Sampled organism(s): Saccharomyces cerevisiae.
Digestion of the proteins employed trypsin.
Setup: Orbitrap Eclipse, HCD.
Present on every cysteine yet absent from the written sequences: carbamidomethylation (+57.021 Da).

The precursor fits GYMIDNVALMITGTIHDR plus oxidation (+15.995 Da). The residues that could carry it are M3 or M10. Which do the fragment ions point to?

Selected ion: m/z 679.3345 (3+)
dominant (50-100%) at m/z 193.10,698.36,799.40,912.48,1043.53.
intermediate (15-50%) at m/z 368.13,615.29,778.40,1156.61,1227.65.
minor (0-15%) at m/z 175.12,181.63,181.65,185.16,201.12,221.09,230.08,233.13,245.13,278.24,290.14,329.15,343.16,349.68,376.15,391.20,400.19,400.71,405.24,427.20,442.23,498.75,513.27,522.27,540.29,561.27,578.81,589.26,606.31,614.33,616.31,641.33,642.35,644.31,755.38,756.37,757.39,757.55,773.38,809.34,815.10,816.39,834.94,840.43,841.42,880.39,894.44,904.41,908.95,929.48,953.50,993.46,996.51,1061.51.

Site: M3. Peptide: GYM[Oxidation]IDNVALMITGTIHDR. There is a fit between y9 at 1043.53, y10 at 1156.61 and y11 at 1227.65 and M3, and none between y9 at 1043.53, y10 at 1156.61 and y11 at 1227.65 and M10.

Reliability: 99%
Peaks accounted for: y1 +R 175.12; y2 +D 290.14; y3 +H 427.20; y4 +I 540.29; y5 +T 641.33; y6 +G 698.36; y6^2+ 349.68; y7 +T 799.40; y8 +I 912.48; y9 +M 1043.53; y9^2+ 522.27; y10 +L 1156.61; y10^2+ 578.81; y11 +A 1227.65; y11^2+ 614.33; y14^2+ +DNV 778.40; y15^2+ +I 834.94; b2 +GY 221.09; b3 +M[Oxidation] 368.13; b7 809.34; b8 +A 880.39; b9 +L 993.46; y7-H2O^2+ 391.20; y9-H2O^2+ 513.27; b8-CH4SO 816.39; a2 193.10; int DN 230.08; int LM 245.13; int DNV 329.15; int IDN 343.16; int M[Oxidation]ID 376.15